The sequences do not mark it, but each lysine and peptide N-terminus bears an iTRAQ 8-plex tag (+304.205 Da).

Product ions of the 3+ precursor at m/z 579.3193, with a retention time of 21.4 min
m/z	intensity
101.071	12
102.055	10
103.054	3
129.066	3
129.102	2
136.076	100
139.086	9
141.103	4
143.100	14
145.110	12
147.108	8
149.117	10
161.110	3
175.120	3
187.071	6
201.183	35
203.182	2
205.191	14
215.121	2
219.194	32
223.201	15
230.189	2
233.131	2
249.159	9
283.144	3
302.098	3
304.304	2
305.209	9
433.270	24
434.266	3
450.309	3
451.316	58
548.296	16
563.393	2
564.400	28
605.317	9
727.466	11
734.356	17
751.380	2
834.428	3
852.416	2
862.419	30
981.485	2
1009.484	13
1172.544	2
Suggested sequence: QDGEQFYIK, probability 99%
Mods: only the fixed ones | Elemental formula: C65[13C]14H122N18[15N]2O23 | Calculated mass: 1734.9402 Da | Mass error: -2.4 ppm | Matched intensity: 63% | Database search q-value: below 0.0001 | Neutral mass: 1734.936 Da | Stretches of unproven order: none
Labelled peaks: 451.316 = y1; 564.400 = y2; 727.466 = y3; 433.270 = b1; 548.296 = b2; 605.317 = b3; 734.356 = b4; 862.419 = b5; 1009.484 = b6; 1172.544 = b7; 981.485 = a6; 187.071 = internal GE; 302.098 = internal DGE; 101.071 = imm Q; 102.055 = imm E; 136.076 = imm Y; 305.209 = intact tag

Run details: The sample was obtained from Acanthochromis polyacanthus. Digestion protease: trypsin. Measured on Q Exactive HF.